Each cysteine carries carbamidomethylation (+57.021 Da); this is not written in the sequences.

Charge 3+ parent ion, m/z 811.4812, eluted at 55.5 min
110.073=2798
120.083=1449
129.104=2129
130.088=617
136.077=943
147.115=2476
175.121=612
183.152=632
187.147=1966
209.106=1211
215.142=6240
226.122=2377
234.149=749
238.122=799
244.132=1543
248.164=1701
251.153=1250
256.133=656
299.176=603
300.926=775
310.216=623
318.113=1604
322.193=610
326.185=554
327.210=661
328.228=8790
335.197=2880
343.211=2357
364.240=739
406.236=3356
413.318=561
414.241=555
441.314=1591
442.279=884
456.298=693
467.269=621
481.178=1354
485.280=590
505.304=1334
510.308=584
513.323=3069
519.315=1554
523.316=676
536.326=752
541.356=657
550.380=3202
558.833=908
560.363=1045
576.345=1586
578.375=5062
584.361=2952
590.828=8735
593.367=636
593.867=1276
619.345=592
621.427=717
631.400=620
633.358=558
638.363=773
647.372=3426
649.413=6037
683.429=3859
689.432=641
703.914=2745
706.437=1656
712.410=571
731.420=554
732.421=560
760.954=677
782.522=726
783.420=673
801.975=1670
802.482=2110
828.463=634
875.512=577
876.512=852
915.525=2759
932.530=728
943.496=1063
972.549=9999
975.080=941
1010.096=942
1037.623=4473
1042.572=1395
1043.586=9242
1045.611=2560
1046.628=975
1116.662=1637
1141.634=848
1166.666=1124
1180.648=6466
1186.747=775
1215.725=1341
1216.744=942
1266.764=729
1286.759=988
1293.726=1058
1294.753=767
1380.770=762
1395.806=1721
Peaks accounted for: y1+ +R at 175.121; y3+ +PA at 343.211; y4+ +I at 456.298; y5+ +G at 513.323; y6+ +A at 584.361; y7+ +V at 683.429; y9++ +TV at 442.279; y11+ +PG at 1037.623; y11++ at 519.315; y12+ +E at 1166.666; y14+ +DV at 1380.770; y21++ at 1010.096; b3+ +GSV at 244.132; b5+ +VA at 414.241; b6+ +A at 485.280; b9+ +GAV at 712.410; b14+ at 1266.764; b15+ +E at 1395.806; b19++ at 875.512; b23++ at 1045.611; y3-NH3+ at 326.185; y11-H2O++ at 510.308; y16-H2O++ at 802.482; b3-H2O+ at 226.122; b6-H2O+ at 467.269; int(PGT-H2O) at 238.122; int(PGT) at 256.133; int(VAAG) at 299.176; int(GAVV) at 327.210
Peptide matches:
1) GSVVAAGAVVIKDVEPGTVVAGIPAR | very strong
Modifications: none | Error: +17.2 ppm | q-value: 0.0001 | Protein match: 2,3,4,5-tetrahydropyridine-2,6-dicarboxylate N-acetyltransferase (dapD, A0A1D2KYQ9) | Location: 189-214 | Organism: Brochothrix thermosphacta | Precursor neutral mass: 2431.422 Da | Stretches of unproven order: G1-V3, V4-A5, G7-V9, V10-K12, D13-V14, P16-G17, T18-V19, P24-A25

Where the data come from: Experimental condition: material: bacterial cells; medium: meat simulation medium; time: exponential growth phase. Digested with trypsin. Note that the data were acquired on Q Exactive HF-X with HCD fragmentation.